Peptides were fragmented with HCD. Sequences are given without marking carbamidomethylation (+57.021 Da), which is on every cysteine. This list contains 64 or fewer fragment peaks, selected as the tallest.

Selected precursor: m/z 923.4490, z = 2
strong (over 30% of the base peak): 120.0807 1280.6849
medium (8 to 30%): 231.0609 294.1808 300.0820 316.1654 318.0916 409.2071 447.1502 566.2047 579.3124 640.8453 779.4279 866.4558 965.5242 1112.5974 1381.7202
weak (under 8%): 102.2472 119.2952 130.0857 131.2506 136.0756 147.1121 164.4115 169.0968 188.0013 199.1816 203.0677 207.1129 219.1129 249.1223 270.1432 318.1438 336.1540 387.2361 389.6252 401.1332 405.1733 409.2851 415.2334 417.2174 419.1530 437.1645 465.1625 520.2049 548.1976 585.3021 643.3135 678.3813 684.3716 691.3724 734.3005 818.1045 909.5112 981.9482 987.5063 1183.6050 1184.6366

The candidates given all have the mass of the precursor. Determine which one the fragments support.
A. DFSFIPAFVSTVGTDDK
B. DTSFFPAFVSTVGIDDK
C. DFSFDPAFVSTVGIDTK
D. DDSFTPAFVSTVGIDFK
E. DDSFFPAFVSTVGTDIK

D.

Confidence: 99%
Peak identities:
* 147.11 = y1
* 294.18 = y2
* 409.21 = y3
* 579.31 = y5
* 678.38 = y6
* 779.43 = y7
* 866.46 = y8
* 965.52 = y9
* 1112.60 = y10
* 1280.68 = y12
* 640.85 = y12++
* 1381.72 = y13
* 691.37 = y13++
* 231.06 = b2
* 318.09 = b3
* 465.16 = b4
* 566.20 = b5
* 734.30 = b7
* 130.09 = y1-NH3
* 300.08 = b3-H2O
* 447.15 = b4-H2O
* 548.20 = b5-H2O
* 203.07 = a2
* 437.16 = a4
* 169.10 = int PA
* 219.11 = int AF
* 249.12 = int FT
* 270.14 = int TPA
* 316.17 = int PAF
* 318.14 = int SFT-H2O
* 336.15 = int SFT
* 415.23 = int PAFV
* 120.08 = immonium F